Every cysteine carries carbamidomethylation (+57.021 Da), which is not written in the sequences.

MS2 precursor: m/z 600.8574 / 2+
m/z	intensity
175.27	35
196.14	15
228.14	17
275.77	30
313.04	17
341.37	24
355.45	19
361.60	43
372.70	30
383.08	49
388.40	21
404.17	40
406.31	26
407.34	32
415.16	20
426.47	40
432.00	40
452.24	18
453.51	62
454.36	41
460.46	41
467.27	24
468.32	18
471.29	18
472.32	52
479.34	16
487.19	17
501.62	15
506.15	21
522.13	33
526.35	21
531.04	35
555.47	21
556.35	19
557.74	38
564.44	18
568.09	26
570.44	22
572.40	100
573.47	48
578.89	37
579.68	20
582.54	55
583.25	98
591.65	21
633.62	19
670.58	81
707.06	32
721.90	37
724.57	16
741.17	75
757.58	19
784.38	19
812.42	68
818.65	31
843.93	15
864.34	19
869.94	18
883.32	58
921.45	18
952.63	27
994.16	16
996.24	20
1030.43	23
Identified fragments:
y4+ or b5+: 460.46
b6+: 531.04
parent-H2O++: 591.65
y6+: 670.58
y7+ or b8+: 741.17
y8+: 812.42
y9+: 883.32
y10+: 1030.43
Best hit: IGFAAAPLEIAK [secure]
Mods: none
Molecular formula: C57H93N13O15
Intensity explained: 19%

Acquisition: The study covers Acetobacterium wieringae and Anaerotignum neopropionicum DSM 3847. The sample: strain: Acetobacterium wieringae strain JM + Anaerotignum neopropionicum DSM 3847; material: cell pellet; treatment: carbon monoxide with 20 mM acetate; medium: basal medium with 1 mM formate, 0.1 g/L yeast extract, 20 mM acetate, CO/N2/CO2 (50:30:20) headspace; time: day 15; extract: SDS lysate, in-gel trypsin digest; fraction: gel slice 2. The protease used was trypsin. Data were collected with CID fragmentation on LTQ Orbitrap. Fragments were measured at unit resolution, so match them within 0.5 m/z.